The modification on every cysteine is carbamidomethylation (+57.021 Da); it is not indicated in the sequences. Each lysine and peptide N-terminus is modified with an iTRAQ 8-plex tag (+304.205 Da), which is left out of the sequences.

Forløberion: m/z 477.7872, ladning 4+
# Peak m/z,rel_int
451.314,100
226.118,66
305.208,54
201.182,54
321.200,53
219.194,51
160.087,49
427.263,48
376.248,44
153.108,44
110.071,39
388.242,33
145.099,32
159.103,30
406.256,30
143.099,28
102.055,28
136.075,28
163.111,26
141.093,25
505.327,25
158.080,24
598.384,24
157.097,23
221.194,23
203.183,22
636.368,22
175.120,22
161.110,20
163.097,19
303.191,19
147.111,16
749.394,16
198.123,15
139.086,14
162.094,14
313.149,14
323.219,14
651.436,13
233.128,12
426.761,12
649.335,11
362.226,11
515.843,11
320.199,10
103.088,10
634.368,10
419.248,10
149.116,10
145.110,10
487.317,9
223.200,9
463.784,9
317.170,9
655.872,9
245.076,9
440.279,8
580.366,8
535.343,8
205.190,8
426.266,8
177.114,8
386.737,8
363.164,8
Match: TVEDEKFK - 0.99
Elemental formula: C65[13C]21H142N19[15N]3O25
Theoretical neutral mass: 1907.1132 Da
Mass error: +3.4 ppm
Cleavages seen: 7 of 7
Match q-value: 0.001
Termini: one end was not made by the enzyme
Matched peaks:
* 451.314 = y1
* 598.384 = y2
* 515.843 = y3++
* 580.366 = y4++
* 406.256 = b1
* 505.327 = b2
* 634.368 = b3
* 749.394 = b4
* 655.872 = b6++
* 487.317 = b2-H2O
* 102.055 = immonium E

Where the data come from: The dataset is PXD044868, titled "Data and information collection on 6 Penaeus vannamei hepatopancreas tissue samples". Biological source: Penaeus vannamei. The sample: material: hepatopancreas; treatment: white spot syndrome virus infection; time: 12 h post infection. Digestion enzyme: trypsin. The mass spectrometer used for acquisition was Q Exactive HF.